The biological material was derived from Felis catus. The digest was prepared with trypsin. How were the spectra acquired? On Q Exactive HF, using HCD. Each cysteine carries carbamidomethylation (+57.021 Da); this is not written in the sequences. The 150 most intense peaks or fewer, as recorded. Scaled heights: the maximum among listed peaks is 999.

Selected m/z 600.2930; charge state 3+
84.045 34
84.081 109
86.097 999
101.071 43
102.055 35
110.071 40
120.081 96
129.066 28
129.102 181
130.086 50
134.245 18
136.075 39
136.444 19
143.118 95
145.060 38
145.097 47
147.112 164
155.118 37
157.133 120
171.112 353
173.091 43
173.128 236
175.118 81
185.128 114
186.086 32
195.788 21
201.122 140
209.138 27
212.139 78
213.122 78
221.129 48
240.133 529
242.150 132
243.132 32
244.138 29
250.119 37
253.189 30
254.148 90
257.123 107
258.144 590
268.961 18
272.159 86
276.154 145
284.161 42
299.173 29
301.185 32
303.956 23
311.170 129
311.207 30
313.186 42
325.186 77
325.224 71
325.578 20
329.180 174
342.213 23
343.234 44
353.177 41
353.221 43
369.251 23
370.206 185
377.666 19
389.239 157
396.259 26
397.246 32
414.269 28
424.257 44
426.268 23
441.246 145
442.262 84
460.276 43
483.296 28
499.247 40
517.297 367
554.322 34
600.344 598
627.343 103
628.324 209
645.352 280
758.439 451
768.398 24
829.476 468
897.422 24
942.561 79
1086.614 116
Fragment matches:
84.045: immonium E-H2O
84.081: immonium K-NH3
86.097: immonium L/I
101.071: a1
102.055: immonium E
120.081: immonium F
129.102: y1-H2O
130.086: y1-NH3
136.075: immonium Y
147.112: y1
257.123: b2
329.180: y5++
342.213: a3
353.177: b3-NH3
370.206: b3
483.296: b4
768.398: y6-H2O
Possible identities:
#1 QQIINEEGTELFSYK: weak